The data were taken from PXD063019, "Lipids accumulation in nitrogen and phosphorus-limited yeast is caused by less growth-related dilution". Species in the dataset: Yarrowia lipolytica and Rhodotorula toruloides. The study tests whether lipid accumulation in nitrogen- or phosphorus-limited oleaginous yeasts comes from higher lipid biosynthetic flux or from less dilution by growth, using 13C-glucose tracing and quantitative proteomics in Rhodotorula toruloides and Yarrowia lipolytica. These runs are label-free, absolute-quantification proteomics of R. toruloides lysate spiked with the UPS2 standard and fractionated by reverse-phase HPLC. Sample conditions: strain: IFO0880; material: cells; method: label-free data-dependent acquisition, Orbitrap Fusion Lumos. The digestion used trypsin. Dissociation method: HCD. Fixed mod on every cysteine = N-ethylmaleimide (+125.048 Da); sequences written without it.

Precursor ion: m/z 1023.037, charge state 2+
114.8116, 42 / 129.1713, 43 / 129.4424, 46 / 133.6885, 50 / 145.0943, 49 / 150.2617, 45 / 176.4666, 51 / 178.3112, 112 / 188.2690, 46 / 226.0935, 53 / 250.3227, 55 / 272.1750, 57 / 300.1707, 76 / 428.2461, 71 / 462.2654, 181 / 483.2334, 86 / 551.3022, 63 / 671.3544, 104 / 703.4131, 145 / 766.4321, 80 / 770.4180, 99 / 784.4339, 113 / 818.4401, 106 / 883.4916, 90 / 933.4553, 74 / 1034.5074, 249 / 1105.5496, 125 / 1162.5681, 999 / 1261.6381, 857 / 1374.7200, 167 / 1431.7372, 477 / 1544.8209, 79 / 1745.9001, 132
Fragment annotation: 462.2654 -> y4; 703.4131 -> y7 +GAI; 818.4401 -> y8 +D; 933.4553 -> y9 +D; 1034.5074 -> y10 +T; 1105.5496 -> y11 +A; 1162.5681 -> y12 +G; 1261.6381 -> y13 +V; 1374.7200 -> y14 +I; 1431.7372 -> y15 +G; 1544.8209 -> y16 +L; 1745.9001 -> y19 +GGS; 300.1707 -> b2 +IW; 671.3544 -> b7; 784.4339 -> b8 +I; 883.4916 -> b9 +V; 483.2334 -> b5-H2O; 766.4321 -> b8-H2O; 272.1750 -> a2
Proposed peptide: IWGGSLGIVGATDDGAISTVR, probability 99%
Molecular formula: C89H145N25O30; Intensity explained: 84%; Bond coverage: 12 of 20